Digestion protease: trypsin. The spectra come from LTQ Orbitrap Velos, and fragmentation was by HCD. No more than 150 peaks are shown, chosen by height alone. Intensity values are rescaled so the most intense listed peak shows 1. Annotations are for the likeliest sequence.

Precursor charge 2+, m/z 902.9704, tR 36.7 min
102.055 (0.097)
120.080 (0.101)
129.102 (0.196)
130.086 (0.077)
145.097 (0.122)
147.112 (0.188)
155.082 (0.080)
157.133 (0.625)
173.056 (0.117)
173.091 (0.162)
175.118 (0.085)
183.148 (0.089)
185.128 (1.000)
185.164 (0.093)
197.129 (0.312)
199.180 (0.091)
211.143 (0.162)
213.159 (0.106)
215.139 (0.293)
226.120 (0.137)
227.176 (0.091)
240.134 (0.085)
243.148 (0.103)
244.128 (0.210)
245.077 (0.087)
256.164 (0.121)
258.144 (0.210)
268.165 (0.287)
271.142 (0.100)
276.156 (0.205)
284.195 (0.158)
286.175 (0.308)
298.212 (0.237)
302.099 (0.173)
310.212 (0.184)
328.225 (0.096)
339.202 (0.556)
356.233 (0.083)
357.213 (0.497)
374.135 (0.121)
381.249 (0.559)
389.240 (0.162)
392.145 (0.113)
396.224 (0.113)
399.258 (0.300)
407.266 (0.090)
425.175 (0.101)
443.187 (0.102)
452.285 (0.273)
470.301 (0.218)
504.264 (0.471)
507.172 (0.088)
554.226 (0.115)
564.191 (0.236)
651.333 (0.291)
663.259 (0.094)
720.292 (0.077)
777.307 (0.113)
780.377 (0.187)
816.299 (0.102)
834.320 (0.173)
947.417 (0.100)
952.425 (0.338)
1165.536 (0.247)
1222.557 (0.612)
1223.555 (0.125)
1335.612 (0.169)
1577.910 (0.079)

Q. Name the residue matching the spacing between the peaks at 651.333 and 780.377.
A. The gap equals 129.044 and corresponds to glutamate (E), which has a residue mass of 129.043.

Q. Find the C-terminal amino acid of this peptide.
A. Lysine (K).

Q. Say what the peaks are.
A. E immonium = 102.06 | F immonium = 120.08 | y1-H2O = 129.10 | y1-NH3 = 130.09 | internal TA-CO = 145.10 | y1 = 147.11 | internal TA-H2O = 155.08 | a2 = 157.13 | internal GD = 173.06 | internal TA = 173.09 | b2 = 185.13 | internal IT-H2O = 197.13 | internal LI-CO = 199.18 | internal IT = 215.14 | internal LI = 227.18 | internal DE = 245.08 | y2-H2O = 258.14 | internal ITA-H2O = 268.17 | internal GGGV = 271.14 | y2 = 276.16 | internal ITA = 286.18 | b3 = 298.21 | internal GDE = 302.10 | internal LIT-H2O = 310.21 | internal LIT = 328.23 | internal DEF-H2O = 374.14 | b4-H2O = 381.25 | y3 = 389.24 | internal DEF = 392.15 | b4 = 399.26 | b5-H2O = 452.29 | b5 = 470.30 | y4 = 504.26 | internal DEFD = 507.17 | y5 = 651.33 | y6 = 780.38 | y8 = 952.43 | y11 = 1165.54 | y12 = 1222.56 | y12 isotope = 1223.56

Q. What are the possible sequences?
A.
* ALITAIGGGVGDEFDIEK | high, 99%

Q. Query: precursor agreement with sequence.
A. Calculated m/z: 902.9700; error: +0.4 ppm.

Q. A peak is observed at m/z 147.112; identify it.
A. The ion y1 gives the peak at m/z 147.112; it corresponds to the last residue (K), charge 1+.